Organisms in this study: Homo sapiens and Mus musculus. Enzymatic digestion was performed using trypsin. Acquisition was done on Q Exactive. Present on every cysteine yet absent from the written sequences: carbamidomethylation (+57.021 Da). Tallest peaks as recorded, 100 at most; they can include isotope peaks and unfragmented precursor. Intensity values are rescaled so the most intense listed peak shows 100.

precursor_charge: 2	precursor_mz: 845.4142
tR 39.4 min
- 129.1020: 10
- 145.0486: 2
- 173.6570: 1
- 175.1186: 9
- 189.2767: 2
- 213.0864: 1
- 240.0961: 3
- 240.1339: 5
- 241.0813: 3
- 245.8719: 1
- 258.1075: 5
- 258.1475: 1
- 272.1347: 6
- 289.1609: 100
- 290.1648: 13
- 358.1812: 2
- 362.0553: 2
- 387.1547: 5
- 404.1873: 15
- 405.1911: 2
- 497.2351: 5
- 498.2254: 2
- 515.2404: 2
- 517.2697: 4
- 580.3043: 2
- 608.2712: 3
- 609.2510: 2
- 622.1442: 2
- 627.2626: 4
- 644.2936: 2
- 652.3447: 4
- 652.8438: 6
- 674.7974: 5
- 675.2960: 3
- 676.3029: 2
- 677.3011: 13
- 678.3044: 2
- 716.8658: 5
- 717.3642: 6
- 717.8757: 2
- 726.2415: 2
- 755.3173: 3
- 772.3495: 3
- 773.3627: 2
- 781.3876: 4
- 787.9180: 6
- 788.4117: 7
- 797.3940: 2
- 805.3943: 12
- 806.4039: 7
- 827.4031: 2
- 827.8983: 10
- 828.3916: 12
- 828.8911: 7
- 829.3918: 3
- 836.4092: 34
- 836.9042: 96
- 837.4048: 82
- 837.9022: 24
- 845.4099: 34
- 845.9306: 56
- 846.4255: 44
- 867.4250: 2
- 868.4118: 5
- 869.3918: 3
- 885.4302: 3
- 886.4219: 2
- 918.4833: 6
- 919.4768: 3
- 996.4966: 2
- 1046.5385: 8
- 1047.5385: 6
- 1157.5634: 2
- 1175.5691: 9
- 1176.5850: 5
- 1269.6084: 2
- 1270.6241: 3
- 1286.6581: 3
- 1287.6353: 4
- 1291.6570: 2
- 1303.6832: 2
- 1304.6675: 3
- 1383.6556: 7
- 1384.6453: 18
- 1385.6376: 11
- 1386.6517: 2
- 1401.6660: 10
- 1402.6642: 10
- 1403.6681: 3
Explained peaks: 175.1186 y1, 289.1609 y2, 404.1873 y3, 517.2697 y4, 677.3011 y5, 805.3943 y6, 918.4833 y7, 1046.5385 y8, 1175.5691 y9, 1303.6832 y10, 652.3447 y10++, 716.8658 y11++, 781.3876 y12++, 258.1075 b2, 387.1547 b3, 515.2404 b4, 644.2936 b5, 772.3495 b6, 885.4302 b7, 1286.6581 b10, 1401.6660 b11, 272.1347 y2-NH3, 1157.5634 y9-H2O, 240.0961 b2-H2O, 241.0813 b2-NH3, 497.2351 b4-H2O, 498.2254 b4-NH3, 627.2626 b5-NH3, 755.3173 b6-NH3, 867.4250 b7-H2O, 868.4118 b7-NH3, 996.4966 b8-NH3, 1269.6084 b10-NH3, 1383.6556 b11-H2O, 1384.6453 b11-NH3, 836.4092 parent-H2O++, 836.9042 parent-NH3++, 845.4099 parent++, 290.1648 y2 13C, 405.1911 y3 13C, 678.3044 y5 13C, 717.3642 y11++ 13C, 806.4039 y6 13C, 837.4048 parent-NH3++ 13C, 837.9022 parent-NH3++ 13C2, 1047.5385 y8 13C, 1385.6376 b11-NH3 13C, 1386.6517 b11-NH3 13C2, 1402.6642 b11 13C, 1403.6681 b11 13C2
Peptide call: QEEKEQIKCLN(+0.98)NR - confident, 99%
Modifications: deamidation on N11
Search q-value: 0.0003
Measured neutral mass: 1688.814 Da
Residues whose order the peaks leave open: none